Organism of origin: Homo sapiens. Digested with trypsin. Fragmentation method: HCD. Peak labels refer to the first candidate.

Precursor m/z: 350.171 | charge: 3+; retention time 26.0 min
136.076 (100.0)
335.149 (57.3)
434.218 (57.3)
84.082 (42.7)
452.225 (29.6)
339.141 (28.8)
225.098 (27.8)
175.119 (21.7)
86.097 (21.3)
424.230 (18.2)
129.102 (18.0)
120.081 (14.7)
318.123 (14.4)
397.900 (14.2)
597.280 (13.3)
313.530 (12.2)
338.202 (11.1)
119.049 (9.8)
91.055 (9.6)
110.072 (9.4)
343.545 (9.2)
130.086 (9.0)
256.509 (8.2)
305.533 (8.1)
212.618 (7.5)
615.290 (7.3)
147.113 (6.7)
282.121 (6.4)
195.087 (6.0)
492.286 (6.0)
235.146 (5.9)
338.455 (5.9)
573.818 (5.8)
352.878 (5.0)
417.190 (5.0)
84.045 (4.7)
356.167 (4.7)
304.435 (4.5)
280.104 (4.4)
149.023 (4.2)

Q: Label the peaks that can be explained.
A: 175.12: y1 +R; 335.15: y2 +C(+57.02); 434.22: y3 +V; 597.28: y4 +Y; 225.10: b2 +SH; 282.12: b3 +G; 339.14: b4 +G; 452.23: b5 +I; 615.29: b6 +Y; 318.12: y2-NH3; 417.19: y3-NH3; 424.23: a5; 195.09: int HG; 86.10: imm. L/I; 110.07: imm. H; 136.08: imm. Y

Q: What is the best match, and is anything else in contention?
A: SHGGIYVC(+57.02)R
Est. probability: 99%